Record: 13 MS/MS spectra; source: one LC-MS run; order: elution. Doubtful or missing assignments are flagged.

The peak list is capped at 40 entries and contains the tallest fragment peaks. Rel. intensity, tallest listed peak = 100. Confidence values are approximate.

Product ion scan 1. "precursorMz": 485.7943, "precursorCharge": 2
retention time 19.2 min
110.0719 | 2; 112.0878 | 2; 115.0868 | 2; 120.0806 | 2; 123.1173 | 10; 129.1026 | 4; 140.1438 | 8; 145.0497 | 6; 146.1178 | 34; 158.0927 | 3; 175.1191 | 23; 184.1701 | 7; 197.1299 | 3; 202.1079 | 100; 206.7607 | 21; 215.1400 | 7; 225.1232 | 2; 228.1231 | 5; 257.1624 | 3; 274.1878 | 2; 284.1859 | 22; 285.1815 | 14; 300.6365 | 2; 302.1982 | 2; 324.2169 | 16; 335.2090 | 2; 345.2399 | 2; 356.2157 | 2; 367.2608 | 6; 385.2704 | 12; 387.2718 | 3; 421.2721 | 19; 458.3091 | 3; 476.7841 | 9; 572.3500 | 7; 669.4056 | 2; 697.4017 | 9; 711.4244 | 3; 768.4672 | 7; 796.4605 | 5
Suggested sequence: ELRNALVR [secure, 99%]
Marked peaks:
- y1, 175.1191
- y2, 274.1878
- y3, 387.2718
- y4, 458.3091
- y5, 572.3500
- y7 2+, 421.2721
- b6, 697.4017
- b7, 796.4605
- y1-NH3, 158.0927
- y2-NH3, 257.1624
- y6-NH3, 711.4244
- y6-NH3 2+, 356.2157
- b2-H2O, 225.1232
- a2, 215.1400
- a6, 669.4056
- parent-H2O 2+, 476.7841
- Imm-R-NH3, 112.0878

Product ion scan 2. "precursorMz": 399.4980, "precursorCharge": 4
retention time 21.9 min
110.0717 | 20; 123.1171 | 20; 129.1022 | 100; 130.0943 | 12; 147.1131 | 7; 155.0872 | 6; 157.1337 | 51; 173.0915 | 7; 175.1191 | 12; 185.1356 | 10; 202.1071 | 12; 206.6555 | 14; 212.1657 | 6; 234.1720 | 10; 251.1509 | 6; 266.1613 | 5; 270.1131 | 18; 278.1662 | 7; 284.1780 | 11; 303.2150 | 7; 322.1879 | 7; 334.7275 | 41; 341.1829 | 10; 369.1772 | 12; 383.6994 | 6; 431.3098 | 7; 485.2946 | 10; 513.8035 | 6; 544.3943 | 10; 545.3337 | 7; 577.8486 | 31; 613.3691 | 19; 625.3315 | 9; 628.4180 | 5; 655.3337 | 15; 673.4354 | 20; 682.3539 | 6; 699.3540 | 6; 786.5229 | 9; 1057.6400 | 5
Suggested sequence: ALGAKPGDVIEIKRK [secure, 99%]
Marked peaks:
- y1, 147.1131
- y2, 303.2150
- y3, 431.3098
- y4, 544.3943
- y5, 673.4354
- y6, 786.5229
- y9, 1057.6400
- y10 2+, 577.8486
- y1-H2O, 129.1022
- a2, 157.1337
- internal PGDV, 369.1772

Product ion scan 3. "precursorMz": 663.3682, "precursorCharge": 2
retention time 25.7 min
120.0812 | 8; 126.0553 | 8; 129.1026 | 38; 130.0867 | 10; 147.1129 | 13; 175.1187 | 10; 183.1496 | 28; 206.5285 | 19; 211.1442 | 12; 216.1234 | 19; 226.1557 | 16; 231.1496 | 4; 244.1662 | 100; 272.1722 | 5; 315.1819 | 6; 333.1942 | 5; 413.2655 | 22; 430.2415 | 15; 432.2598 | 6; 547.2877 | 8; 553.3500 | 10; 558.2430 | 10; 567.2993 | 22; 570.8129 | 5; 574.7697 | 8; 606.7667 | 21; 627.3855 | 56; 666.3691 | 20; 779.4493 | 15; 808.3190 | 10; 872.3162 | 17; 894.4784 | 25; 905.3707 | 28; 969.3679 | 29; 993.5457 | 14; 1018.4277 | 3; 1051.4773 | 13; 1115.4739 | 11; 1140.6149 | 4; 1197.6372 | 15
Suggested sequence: KGFVDIVHGTPR [probable, 90%]
Marked peaks:
- y1, 175.1187
- y2, 272.1722
- y4, 430.2415
- y5, 567.2993
- y6, 666.3691
- y7, 779.4493
- y8, 894.4784
- y9, 993.5457
- y10, 1140.6149
- y10 2+, 570.8129
- y11, 1197.6372
- b3, 333.1942
- b4, 432.2598
- b5, 547.2877
- b3-H2O, 315.1819
- Imm-F, 120.0812

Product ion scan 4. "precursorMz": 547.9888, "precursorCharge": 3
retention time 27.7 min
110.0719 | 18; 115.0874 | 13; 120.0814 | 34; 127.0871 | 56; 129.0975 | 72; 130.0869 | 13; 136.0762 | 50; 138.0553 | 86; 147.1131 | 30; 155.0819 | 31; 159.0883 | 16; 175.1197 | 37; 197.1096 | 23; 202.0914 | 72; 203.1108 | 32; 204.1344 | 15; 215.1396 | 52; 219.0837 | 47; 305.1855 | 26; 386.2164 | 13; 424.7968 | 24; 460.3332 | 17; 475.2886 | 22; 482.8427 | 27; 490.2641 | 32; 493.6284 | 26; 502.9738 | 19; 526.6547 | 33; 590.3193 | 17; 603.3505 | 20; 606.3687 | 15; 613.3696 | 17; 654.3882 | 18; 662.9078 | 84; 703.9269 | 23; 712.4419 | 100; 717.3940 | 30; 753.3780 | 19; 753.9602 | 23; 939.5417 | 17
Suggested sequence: AM[Oxidation]VIRPKLNLSERV [probable, 90%]
Marked peaks:
- y4, 490.2641
- y5, 603.3505
- y6, 717.3940
- y10 2+, 606.3687
- y11 2+, 662.9078
- y12 2+, 712.4419
- b2, 219.0837
- y11-NH3 2+, 654.3882
- y12-NH3 2+, 703.9269
- b2-CH4SO, 155.0819
- parent-CH4SO 3+, 526.6547

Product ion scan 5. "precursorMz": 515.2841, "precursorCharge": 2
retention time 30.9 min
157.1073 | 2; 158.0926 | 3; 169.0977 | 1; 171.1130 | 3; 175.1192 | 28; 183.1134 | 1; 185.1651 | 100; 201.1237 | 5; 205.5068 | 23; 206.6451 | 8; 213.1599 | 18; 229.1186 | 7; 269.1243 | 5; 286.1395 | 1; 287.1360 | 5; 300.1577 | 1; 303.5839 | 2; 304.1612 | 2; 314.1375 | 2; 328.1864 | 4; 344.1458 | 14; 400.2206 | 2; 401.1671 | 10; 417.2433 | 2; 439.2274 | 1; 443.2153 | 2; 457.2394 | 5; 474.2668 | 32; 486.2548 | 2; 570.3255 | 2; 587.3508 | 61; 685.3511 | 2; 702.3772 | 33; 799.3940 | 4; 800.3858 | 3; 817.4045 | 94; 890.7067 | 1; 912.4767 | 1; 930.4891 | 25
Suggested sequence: VLDDLGLER [secure, 99%]
Marked peaks:
- y1, 175.1192
- y2, 304.1612
- y3, 417.2433
- y4, 474.2668
- y5, 587.3508
- y6, 702.3772
- y7, 817.4045
- y8, 930.4891
- b2, 213.1599
- b3, 328.1864
- b4, 443.2153
- y1-H2O, 157.1073
- y1-NH3, 158.0926
- y2-NH3, 287.1360
- y3-NH3, 400.2206
- y4-NH3, 457.2394
- y5-NH3, 570.3255
- y6-NH3, 685.3511
- y7-H2O, 799.3940
- y7-NH3, 800.3858
- y8-H2O, 912.4767
- a2, 185.1651
- internal LG, 171.1130
- internal LD-CO, 201.1237
- internal LD, 229.1186
- internal DLG, 286.1395
- internal GLE, 300.1577
- internal LDD, 344.1458
- internal DDLG, 401.1671

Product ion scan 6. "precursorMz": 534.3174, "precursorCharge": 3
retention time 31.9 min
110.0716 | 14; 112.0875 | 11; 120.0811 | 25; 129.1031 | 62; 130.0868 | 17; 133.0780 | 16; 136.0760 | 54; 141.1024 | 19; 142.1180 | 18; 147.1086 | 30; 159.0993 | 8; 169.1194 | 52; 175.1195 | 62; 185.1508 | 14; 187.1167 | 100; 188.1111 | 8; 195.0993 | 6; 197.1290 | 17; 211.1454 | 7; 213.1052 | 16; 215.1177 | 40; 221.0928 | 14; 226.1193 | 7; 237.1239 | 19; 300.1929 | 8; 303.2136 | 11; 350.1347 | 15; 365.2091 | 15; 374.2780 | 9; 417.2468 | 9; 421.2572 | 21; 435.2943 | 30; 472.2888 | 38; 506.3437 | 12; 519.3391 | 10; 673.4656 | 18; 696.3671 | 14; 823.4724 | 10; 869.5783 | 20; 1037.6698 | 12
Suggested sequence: LTYGEPAPVSVIVKK [probable, 90%]
Marked peaks:
- y3, 374.2780
- y6, 673.4656
- y8, 869.5783
- y8 2+, 435.2943
- y10, 1037.6698
- y10 2+, 519.3391
- y1-H2O, 129.1031
- y1-NH3, 130.0868
- b2-H2O, 197.1290
- internal SVI, 300.1929
- internal YGE, 350.1347
- Imm-Y, 136.0760

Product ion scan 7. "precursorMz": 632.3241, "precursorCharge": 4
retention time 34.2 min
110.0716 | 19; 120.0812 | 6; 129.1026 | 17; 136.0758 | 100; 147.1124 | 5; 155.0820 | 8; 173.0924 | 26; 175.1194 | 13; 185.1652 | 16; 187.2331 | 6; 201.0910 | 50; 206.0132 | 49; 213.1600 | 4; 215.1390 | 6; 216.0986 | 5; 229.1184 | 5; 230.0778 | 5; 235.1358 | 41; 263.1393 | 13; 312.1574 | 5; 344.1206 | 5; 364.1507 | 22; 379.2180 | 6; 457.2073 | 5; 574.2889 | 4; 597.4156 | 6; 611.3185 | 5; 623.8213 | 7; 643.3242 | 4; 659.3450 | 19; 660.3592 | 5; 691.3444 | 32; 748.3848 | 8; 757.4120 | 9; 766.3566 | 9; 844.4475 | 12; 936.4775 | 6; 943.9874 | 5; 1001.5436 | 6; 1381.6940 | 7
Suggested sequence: AEYVIDNNLLPHM[Oxidation]GVSPEDRIK [probable, 90%]
Marked peaks:
- y1, 147.1124
- y5, 660.3592
- y6, 757.4120
- y6 2+, 379.2180
- y7, 844.4475
- y10 2+, 574.2889
- y12, 1381.6940
- y12 2+, 691.3444
- b2, 201.0910
- b3, 364.1507
- y1-H2O, 129.1026
- y12-CH4SO 2+, 659.3450
- a2, 173.0924
- internal VI-CO, 185.1652
- internal VI, 213.1600
- internal ID, 229.1184
- internal DN, 230.0778
- internal YV, 263.1393
- internal DNN, 344.1206
- Imm-H, 110.0716
- Imm-Y, 136.0758

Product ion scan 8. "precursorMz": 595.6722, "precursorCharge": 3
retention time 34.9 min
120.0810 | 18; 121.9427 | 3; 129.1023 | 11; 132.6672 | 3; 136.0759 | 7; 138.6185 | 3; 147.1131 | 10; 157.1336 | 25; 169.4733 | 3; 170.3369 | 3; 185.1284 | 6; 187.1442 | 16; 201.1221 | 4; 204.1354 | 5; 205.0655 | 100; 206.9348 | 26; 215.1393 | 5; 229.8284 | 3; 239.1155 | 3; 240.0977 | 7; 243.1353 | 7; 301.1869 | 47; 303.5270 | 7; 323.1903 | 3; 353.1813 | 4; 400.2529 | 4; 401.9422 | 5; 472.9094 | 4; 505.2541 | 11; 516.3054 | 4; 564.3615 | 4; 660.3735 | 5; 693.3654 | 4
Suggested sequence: ALQQLEAAGFVEKVPGK [probable, 90%]
Marked peaks:
- y1, 147.1131
- y2, 204.1354
- y3, 301.1869
- y4, 400.2529
- y10 2+, 516.3054
- b2, 185.1284
- b13 2+, 693.3654
- y1-H2O, 129.1023
- a2, 157.1336
- Imm-F, 120.0810

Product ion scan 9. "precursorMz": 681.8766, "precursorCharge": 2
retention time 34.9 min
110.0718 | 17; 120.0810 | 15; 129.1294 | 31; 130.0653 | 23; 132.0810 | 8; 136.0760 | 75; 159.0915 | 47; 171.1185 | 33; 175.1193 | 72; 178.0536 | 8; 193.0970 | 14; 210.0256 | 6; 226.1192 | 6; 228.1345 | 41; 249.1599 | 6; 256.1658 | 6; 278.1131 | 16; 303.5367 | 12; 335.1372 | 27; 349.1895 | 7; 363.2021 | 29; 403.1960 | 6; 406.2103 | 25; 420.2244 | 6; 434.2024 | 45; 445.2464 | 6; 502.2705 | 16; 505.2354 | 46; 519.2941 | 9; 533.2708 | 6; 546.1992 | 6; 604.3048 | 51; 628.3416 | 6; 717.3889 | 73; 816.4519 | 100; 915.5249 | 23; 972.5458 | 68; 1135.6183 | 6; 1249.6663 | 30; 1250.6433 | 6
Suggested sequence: IGGYGVVLVAGSDR [secure, 99%]
Marked peaks:
- y1, 175.1193
- y4, 434.2024
- y5, 505.2354
- y6, 604.3048
- y7, 717.3889
- y8, 816.4519
- y9, 915.5249
- y10, 972.5458
- y11, 1135.6183
- y13, 1249.6663
- b3, 228.1345
- b7-H2O, 628.3416
- internal GVV, 256.1658
- internal GGY, 278.1131
- internal GGYG, 335.1372
- Imm-Y, 136.0760

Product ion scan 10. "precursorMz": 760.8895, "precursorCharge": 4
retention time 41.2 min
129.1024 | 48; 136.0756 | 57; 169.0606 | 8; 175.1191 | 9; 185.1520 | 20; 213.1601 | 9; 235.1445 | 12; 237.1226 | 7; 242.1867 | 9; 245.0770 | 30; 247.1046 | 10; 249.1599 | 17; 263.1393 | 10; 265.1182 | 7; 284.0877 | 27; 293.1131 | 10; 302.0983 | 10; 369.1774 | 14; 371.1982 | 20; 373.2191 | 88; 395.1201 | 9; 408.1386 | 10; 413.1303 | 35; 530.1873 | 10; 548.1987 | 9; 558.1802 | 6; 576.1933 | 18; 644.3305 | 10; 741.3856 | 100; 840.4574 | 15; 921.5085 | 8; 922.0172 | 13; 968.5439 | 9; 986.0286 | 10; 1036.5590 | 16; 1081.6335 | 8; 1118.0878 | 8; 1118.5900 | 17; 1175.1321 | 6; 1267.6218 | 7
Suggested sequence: EGDEYVIYTEGSNFKQVLKVPGVDPTR [probable, 90%]
Marked peaks:
- y1, 175.1191
- y3, 373.2191
- y6, 644.3305
- y7, 741.3856
- y7 2+, 371.1982
- y8, 840.4574
- y9, 968.5439
- y10, 1081.6335
- y17 2+, 921.5085
- y18 2+, 986.0286
- y19 2+, 1036.5590
- y20 2+, 1118.0878
- b3, 302.0983
- b2-H2O, 169.0606
- b3-H2O, 284.0877
- b4-H2O, 413.1303
- b5-H2O, 576.1933
- internal VI, 213.1601
- internal YV-CO, 235.1445
- internal YT-CO, 237.1226
- internal LK, 242.1867
- internal DE, 245.0770
- internal YT-H2O, 247.1046
- internal YV, 263.1393
- internal YT, 265.1182
- internal EY, 293.1131
- internal PGVD, 369.1774
- internal DEY, 408.1386
- Imm-Y, 136.0756
- y17 2+ iso1, 922.0172
- y20 2+ iso1, 1118.5900

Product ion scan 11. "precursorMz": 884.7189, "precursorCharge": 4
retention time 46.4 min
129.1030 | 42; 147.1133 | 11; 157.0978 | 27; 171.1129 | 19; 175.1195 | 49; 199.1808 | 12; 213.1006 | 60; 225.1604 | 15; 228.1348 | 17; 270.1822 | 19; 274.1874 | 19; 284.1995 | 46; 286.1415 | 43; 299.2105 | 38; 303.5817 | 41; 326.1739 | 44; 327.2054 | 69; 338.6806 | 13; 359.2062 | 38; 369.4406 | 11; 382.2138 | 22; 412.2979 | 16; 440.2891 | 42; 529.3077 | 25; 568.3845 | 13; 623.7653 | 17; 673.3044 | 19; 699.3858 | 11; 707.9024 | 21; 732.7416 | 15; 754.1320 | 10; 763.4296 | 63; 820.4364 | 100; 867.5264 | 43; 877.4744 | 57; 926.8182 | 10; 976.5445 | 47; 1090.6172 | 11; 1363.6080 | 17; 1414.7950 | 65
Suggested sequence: GVIGLIVPQEDMPWTESGIVPDLIVNPHGIPSR [probable, 90%]
Marked peaks:
- y1, 175.1195
- y3, 359.2062
- y5, 529.3077
- y7, 763.4296
- y7 2+, 382.2138
- y8, 877.4744
- y9, 976.5445
- y13, 1414.7950
- y13 2+, 707.9024
- b2, 157.0978
- b3, 270.1822
- b4, 327.2054
- b5, 440.2891
- y4-NH3 2+, 228.1348
- y13-NH3 2+, 699.3858
- a2, 129.1030
- a4, 299.2105
- a5, 412.2979
- internal IG, 171.1129
- internal IGL, 284.1995
- internal PDL, 326.1739

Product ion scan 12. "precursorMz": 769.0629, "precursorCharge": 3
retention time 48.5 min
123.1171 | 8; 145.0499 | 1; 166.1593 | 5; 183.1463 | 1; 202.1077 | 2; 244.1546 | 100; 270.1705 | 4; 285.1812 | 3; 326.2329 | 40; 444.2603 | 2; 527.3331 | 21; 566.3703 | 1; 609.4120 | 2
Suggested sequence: VTAALAEDLGVPLTYEEWAEK [uncertain, 60%]
Marked peaks: none

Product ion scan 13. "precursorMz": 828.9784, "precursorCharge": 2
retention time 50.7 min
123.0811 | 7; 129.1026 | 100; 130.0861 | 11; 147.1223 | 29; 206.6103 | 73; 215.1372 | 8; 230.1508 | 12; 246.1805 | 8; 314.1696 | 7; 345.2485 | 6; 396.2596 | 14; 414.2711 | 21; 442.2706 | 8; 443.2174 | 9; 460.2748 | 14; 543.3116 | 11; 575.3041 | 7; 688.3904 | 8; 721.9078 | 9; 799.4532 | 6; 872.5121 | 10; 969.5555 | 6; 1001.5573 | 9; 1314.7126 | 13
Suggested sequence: LTKAEIEAIIDDVVK [secure, 99%]
Marked peaks:
- y2, 246.1805
- y3, 345.2485
- y4, 460.2748
- y5, 575.3041
- y6, 688.3904
- y8, 872.5121
- y9, 1001.5573
- y12, 1314.7126
- y13 2+, 721.9078
- b2, 215.1372
- b4, 414.2711
- b5, 543.3116
- b9, 969.5555
- y1-H2O, 129.1026
- y1-NH3, 130.0861
- y4-H2O, 442.2706
- b4-H2O, 396.2596
- internal TK, 230.1508
- internal AEI, 314.1696

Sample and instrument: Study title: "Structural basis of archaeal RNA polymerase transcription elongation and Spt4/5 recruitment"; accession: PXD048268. The sample was obtained from Pyrococcus furiosus. Structure-function study of archaeal RNA polymerase and Spt4/5 in Pyrococcus furiosus. Affinity purification-mass spectrometry compared His-tagged RNA polymerase (rpoD-tagged strain) pulldowns with a His-tag-only control strain to identify interacting proteins, four replicates each. Proteins were proteolysed with trypsin. Mass spectrometer: Q Exactive HF.